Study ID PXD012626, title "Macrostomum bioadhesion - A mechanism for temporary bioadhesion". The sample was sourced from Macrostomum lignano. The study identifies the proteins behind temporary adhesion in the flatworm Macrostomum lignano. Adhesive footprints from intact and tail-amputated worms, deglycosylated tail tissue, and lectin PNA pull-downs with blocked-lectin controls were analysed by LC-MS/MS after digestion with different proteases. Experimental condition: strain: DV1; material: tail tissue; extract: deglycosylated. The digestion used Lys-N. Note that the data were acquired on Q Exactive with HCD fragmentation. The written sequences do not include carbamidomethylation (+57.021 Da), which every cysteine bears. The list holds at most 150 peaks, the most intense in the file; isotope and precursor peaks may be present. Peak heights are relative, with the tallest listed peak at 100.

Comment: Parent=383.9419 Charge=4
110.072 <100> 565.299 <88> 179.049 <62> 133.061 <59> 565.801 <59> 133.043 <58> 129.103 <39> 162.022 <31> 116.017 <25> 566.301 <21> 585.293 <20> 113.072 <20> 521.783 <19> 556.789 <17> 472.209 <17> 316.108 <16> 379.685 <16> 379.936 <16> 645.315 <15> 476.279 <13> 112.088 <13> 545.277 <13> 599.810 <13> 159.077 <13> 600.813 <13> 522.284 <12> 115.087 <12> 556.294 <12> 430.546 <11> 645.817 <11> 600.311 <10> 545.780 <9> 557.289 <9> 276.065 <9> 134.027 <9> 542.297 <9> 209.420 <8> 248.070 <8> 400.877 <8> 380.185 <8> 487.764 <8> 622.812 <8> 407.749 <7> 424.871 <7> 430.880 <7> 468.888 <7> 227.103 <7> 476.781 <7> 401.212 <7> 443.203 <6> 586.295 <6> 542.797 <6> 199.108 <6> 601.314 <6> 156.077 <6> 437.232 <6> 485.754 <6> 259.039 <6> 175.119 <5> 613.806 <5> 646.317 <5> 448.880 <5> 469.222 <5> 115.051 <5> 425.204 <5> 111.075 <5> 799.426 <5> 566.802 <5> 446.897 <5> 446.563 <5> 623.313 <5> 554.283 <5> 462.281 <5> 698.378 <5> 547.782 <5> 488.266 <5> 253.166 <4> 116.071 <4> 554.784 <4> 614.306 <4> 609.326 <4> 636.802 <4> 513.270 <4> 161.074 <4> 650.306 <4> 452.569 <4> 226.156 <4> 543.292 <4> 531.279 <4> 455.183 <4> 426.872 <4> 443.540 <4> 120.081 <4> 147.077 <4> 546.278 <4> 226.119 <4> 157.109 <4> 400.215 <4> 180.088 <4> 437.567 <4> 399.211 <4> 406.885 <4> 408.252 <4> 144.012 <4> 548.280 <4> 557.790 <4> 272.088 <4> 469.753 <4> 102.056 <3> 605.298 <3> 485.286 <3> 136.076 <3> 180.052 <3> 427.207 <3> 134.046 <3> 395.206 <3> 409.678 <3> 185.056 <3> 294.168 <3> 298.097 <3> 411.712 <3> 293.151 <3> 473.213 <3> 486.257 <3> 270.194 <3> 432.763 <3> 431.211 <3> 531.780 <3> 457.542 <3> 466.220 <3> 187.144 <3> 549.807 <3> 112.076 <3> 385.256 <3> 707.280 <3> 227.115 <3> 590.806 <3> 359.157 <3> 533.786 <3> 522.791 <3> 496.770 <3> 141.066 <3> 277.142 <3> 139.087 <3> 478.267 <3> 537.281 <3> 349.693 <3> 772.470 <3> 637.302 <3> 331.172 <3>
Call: KDCSSRTLIRHC, high, 99%
Modifications: only the fixed ones
Chemical formula: C60H105N23O20S2
Theoretical neutral mass: 1531.7348 Da
Precursor mass error: +2.4 ppm
Bond coverage: 11 of 11
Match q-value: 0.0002
Neutral mass: 1531.738 Da
Residues the ladder does not order: none
Interpreted peaks:
110.072	imm H
111.075	imm H M+1
112.088	imm R-NH3
133.043	imm C(cam)
134.046	imm C(cam) M+1
179.049	y(1)
180.052	y(1) M+1
226.119	b(2)-H2O
227.103	b(2)-NH3
248.070	CS internal
270.194	IR internal
276.065	DC internal
293.151	y(4)++
294.168	RH internal
298.097	y(2)-H2O
316.108	y(2)
331.172	SSR internal
349.693	y(5)++
359.157	b(6)-NH3++
379.685	precursor-NH3++++
379.936	precursor-NH3++++ M+1
380.185	precursor-NH3++++ M+2
400.215	y(6)++
409.678	b(7)-NH3++
430.546	y(10)+++
430.880	y(10)+++ M+1
431.211	y(10)+++ M+2
455.183	y(3)-NH3
466.220	b(8)-NH3++
468.888	y(11)+++
469.222	y(11)+++ M+1
469.753	y(7)-NH3++
472.209	y(3)
473.213	y(3) M+1
478.267	y(7)++
513.270	y(8)-NH3++
521.783	y(8)++
522.284	y(8)++ M+1
522.791	y(8)++ M+2
531.279	b(9)++
531.780	b(9)++ M+1
556.294	y(9)-H2O++
556.789	y(9)-NH3++
557.289	y(9)-NH3++ M+1
557.790	y(9)-NH3++ M+2
565.299	y(9)++
565.801	y(9)++ M+1
566.301	y(9)++ M+2
566.802	y(9)++ M+3
585.293	y(4)
586.295	y(4) M+1
609.326	b(10)++
636.802	y(10)-NH3++
637.302	y(10)-NH3++ M+1
645.315	y(10)++
645.817	y(10)++ M+1
646.317	y(10)++ M+2
698.378	y(5)
799.426	y(6)